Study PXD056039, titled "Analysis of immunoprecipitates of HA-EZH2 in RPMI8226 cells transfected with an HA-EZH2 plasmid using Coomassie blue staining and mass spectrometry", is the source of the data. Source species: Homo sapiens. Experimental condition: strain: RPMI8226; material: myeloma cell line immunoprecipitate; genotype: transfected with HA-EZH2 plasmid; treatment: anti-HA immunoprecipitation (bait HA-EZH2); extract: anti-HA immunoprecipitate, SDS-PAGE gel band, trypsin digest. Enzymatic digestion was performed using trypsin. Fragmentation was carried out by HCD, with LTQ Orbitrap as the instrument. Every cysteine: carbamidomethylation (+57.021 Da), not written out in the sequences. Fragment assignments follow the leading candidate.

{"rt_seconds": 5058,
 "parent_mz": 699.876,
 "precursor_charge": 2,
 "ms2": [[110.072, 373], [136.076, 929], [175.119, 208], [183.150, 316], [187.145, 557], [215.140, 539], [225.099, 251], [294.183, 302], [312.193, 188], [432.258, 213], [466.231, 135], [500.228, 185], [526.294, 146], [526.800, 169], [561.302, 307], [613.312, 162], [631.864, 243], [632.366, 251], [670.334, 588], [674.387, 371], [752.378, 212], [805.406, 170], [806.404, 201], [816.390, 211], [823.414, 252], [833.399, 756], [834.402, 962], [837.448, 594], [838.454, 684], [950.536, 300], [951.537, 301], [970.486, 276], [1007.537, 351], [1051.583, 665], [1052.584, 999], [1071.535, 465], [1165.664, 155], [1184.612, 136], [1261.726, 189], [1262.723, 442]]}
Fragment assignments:
136.076  Y immonium
175.119  y1
187.145  a2
215.140  b2
752.378  y6
823.414  y7
970.486  y8
1007.537  y9-64
1071.535  y9
1184.612  y10
Best candidate: TLITFAGM[Oxidation]IPYR, confident, 99%
Mods: oxidation on M8; Share of listed intensity explained: 27%; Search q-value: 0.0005; Source protein: Nuclear pore complex protein Nup93 (NUP93, Q8N1F7); Location: 791-802; Protein's organism: Homo sapiens; Measured neutral mass: 1397.737 Da
Apparently also in the isolation window: HSQFIGYPITLYLEKER (3+), giving b2 225.099, y3 432.258, b4 500.228, y4 561.302, b5 613.312, b6 670.334, y5 674.387, b7 833.399, y6 837.448, y7 950.536, y8 1051.583, y10 1261.726